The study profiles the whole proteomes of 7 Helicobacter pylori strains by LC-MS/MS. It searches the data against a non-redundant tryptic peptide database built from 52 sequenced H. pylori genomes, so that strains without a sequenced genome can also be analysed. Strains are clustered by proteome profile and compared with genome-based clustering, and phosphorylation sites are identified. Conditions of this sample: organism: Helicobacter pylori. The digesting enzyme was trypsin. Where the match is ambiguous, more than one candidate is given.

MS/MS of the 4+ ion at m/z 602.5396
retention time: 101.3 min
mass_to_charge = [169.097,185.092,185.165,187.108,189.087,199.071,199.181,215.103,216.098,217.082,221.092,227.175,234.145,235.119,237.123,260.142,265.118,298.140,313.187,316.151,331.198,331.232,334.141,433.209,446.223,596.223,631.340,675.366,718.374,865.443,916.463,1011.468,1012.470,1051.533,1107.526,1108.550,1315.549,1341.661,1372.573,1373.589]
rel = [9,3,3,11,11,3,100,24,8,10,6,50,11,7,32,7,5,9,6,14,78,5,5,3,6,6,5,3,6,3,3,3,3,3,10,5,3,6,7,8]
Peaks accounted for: 185.092 -> int PS, 189.087 -> int DT-CO, 199.071 -> int DT-H2O, 199.181 -> a2, 215.103 -> y4-NH3^2, 217.082 -> int DT, 221.092 -> int YG, 227.175 -> b2, 234.145 -> y2, 235.119 -> int PH, 237.123 -> int TY-CO, 265.118 -> int TY, 298.140 -> int VDT-H2O, 313.187 -> y3-H2O, 316.151 -> int VDT, 331.198 -> y3, 446.223 -> y4, 631.340 -> y6, 718.374 -> y7, 865.443 -> y8, 1341.661 -> y14
Top candidate: IIVDTYGGSC[Carbamidomethyl]PHGGGAFSGKDPSK
Chance of being right: 0.90
Molecular formula: C104H159N29O35S | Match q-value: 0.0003 | From protein: S-adenosylmethionine synthase (metK, P56460) | Residues: 247-270 | Neutral mass: 2406.129 Da | Residues whose order the peaks leave open: V3-C10, P11-A16, G19-K20, S23-K24